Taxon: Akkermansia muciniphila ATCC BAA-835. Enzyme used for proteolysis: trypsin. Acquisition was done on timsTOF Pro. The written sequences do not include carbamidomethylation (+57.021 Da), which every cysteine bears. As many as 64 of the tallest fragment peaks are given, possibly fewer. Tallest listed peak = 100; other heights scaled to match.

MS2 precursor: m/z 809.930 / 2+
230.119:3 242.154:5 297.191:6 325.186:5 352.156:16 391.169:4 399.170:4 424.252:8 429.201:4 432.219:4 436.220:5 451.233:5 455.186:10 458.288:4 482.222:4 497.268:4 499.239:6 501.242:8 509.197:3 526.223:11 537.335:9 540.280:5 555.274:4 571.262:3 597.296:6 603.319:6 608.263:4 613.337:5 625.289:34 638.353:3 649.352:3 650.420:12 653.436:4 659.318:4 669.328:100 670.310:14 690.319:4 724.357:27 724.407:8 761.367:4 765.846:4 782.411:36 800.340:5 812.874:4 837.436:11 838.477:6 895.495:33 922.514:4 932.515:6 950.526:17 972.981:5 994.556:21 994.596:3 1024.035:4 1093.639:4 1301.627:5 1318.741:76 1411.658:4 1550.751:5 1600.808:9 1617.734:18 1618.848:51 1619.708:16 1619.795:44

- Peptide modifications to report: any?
  Nope.

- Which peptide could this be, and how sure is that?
  GDQPGAVVLLPADNPR
ID confidence: 0.99
Alternatives: none in contention

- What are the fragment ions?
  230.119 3 none
242.154 5 none
297.191 6 none
325.186 5 int. PGAV
352.156 16 none
391.169 4 none
399.170 4 none
424.252 8 int. PGAVV
429.201 4 none
432.219 4 none
436.220 5 none
451.233 5 none
455.186 10 b5+
458.288 4 none
482.222 4 none
497.268 4 none
499.239 6 none
501.242 8 y4+
509.197 3 b6-NH3+
526.223 11 b6+
537.335 9 int. PGAVVL
540.280 5 none
555.274 4 none
571.262 3 none
597.296 6 a7+
603.319 6 none
608.263 4 b7-NH3+
613.337 5 none
625.289 34 b7+
638.353 3 none
649.352 3 none
650.420 12 none
653.436 4 none
659.318 4 none
669.328 100 y6+
670.310 14 none
690.319 4 none
724.357 27 b8+
724.407 8 none
761.367 4 none
765.846 4 none
782.411 36 y7+
800.340 5 none
812.874 4 none
837.436 11 b9+
838.477 6 none
895.495 33 y8+
922.514 4 none
932.515 6 b10-H2O+
950.526 17 b10+
972.981 5 none
994.556 21 y9+
994.596 3 none
1024.035 4 none
1093.639 4 y10+
1301.627 5 none
1318.741 76 y13+
1411.658 4 none
1550.751 5 none
1600.808 9 none
1617.734 18 none
1618.848 51 p+
1619.708 16 none
1619.795 44 none

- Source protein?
  TonB C-terminal domain-containing protein (Amuc_0285, B2UMS1), residues 61 to 76.

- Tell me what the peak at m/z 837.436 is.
  The peak at m/z 837.436 is b9+: the first 9 residues (GDQPGAVVL), charge 1+.

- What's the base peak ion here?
  Ion: y6+. m/z: 669.328. Corresponds to the last 6 residues (PADNPR), charge 1+.

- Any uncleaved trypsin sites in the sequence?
  Zero.